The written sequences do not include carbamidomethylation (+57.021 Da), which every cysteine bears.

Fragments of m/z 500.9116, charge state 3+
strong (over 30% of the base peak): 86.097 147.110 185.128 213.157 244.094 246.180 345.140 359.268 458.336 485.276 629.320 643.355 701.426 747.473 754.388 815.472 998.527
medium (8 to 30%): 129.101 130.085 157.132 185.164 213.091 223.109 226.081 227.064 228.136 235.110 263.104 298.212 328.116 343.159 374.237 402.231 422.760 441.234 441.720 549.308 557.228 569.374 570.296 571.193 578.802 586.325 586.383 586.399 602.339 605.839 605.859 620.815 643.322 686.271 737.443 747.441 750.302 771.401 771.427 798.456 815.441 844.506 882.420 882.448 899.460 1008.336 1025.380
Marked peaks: b2 (244.094), y6 (701.426), b3 (345.140), y4 (458.336), y2 (246.180), y3 (359.268), immonium L/I (86.097), y7 (815.472), y1 (147.110), y11^2 (629.320), internal QV (228.136), y1-NH3 (130.085), y5 (586.399), y10^2 (578.802), b2-NH3 (227.064), b6 (686.271), y5-NH3 (569.374), b9-H2O (1025.380), b5 (557.228), b3-NH3 (328.116), b2-H2O (226.081), y11-NH3^2 (620.815), y7-NH3 (798.456), y10-NH3^2 (570.296)
Best match: DQTPDENDQVIVK - high, 99%
Modifications: none | Elemental formula: C62H101N17O26 | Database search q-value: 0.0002 | Protein match: Insulin-like growth factor 2 mRNA-binding protein 1 (IGF2BP1, Q9NZI8) | Location: 526-538 | Taxon: Homo sapiens | Observed mass: 1499.713 Da | Stretches of unproven order: D1-Q2, P4-D5

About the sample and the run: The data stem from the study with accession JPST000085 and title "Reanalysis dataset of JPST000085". The sample derives from Homo sapiens. Deep single-shot proteome profiling of a human induced pluripotent stem cell line using a two-meter monolithic silica C18 capillary column without prefractionation. There are no experimental groups; runs appear to be repeated analyses of three samples. Recorded for this sample: strain: 585A1 induced pluripotent stem cell line; material: cells. Protein digestion was performed with trypsin. The instrument in this experiment was TripleTOF 5600.